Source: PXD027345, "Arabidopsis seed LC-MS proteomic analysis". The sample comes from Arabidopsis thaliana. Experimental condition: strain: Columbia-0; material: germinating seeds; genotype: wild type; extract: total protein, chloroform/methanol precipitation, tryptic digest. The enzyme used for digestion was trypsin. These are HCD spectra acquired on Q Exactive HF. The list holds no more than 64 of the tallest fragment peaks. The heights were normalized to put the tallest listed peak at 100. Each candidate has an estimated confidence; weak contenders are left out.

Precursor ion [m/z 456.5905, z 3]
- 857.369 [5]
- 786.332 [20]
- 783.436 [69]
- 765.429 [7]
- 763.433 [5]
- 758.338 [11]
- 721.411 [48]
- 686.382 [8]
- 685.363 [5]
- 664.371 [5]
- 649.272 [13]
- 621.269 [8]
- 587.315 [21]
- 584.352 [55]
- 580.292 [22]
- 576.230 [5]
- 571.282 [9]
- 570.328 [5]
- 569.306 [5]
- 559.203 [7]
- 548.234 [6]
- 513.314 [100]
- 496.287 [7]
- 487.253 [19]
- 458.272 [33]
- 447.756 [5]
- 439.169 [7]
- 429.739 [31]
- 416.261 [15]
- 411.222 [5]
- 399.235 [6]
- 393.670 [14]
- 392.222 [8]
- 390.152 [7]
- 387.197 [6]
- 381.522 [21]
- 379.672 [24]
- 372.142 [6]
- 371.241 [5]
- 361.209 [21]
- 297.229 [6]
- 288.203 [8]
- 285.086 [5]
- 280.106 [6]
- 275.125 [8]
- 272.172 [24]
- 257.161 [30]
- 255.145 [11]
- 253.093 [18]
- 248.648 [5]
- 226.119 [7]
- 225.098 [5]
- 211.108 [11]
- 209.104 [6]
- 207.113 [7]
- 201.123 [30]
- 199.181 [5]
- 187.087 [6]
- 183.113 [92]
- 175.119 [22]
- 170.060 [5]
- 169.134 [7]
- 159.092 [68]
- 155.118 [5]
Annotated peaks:
* 175.119 = y1
* 272.172 = y2
* 371.241 = y3
* 458.272 = y4
* 587.315 = y5
* 686.382 = y6
* 783.436 = y7
* 392.222 = y7++
* 570.328 = y10++
* 255.145 = y2-NH3
* 569.306 = y5-H2O
* 765.429 = y7-H2O
* 447.756 = y8-NH3++
* 211.108 = b2-H2O
* 664.371 = b6-H2O
* 763.433 = b7-H2O
* 201.123 = a2
Proposed peptide: EVDIKPVESVPR (0.99)
Elemental formula: C60H102N16O20; Calculated mass: 1366.7456 Da; Mass error: +3.0 ppm; Share of listed intensity explained: 25%; Cleavages seen: 8 of 11; From protein: Oil body-associated protein 1A (OBAP1A, Q9ZVY7); Location: 227-238; Organism: Arabidopsis thaliana; Precursor neutral mass: 1366.750 Da; Stretches of unproven order: E1-V2, D3-K5